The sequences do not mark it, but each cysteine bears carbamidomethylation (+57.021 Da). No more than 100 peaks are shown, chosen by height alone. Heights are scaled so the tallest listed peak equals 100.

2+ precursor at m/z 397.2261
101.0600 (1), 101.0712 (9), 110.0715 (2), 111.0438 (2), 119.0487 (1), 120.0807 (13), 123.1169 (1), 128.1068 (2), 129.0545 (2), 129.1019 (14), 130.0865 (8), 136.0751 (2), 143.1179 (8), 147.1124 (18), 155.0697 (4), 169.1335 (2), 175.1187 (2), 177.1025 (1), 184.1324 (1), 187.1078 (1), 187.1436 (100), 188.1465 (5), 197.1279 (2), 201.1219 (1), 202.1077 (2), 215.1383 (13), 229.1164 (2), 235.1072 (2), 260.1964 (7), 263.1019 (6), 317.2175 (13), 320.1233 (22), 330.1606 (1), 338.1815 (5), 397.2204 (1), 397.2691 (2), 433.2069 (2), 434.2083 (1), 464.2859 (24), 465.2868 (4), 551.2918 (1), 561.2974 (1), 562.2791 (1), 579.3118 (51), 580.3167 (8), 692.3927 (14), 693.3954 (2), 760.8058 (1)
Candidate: TLDFGLK - high, 99%
Elemental formula: C37H60N8O11 | Precursor error: -0.6 ppm | Share of listed intensity explained: 86% | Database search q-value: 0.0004 | Observed mass: 792.438 Da | Residues whose order the peaks leave open: none
Peaks accounted for:
120.0807 immonium F
129.1019 y1-18
130.0865 y1-17
147.1124 y1
187.1436 a2
188.1465 a2 13C
197.1279 b2-18
201.1219 internal-LD-28
215.1383 b2
229.1164 internal-LD
235.1072 internal-DF-28
260.1964 y2
263.1019 internal-DF
317.2175 y3
320.1233 internal-DFG
433.2069 internal-LDFG
434.2083 internal-LDFG 13C
464.2859 y4
465.2868 y4 13C
561.2974 y5-18
579.3118 y5
580.3167 y5 13C
692.3927 y6
693.3954 y6 13C

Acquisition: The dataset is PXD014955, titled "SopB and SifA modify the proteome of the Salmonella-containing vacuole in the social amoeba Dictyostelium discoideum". The study's record names Dictyostelium discoideum and Salmonella enterica subsp. enterica serovar Typhimurium str. 14028S. Sample details: fraction: gel slice 3. Protease used: trypsin. Data were collected with HCD fragmentation on Q Exactive.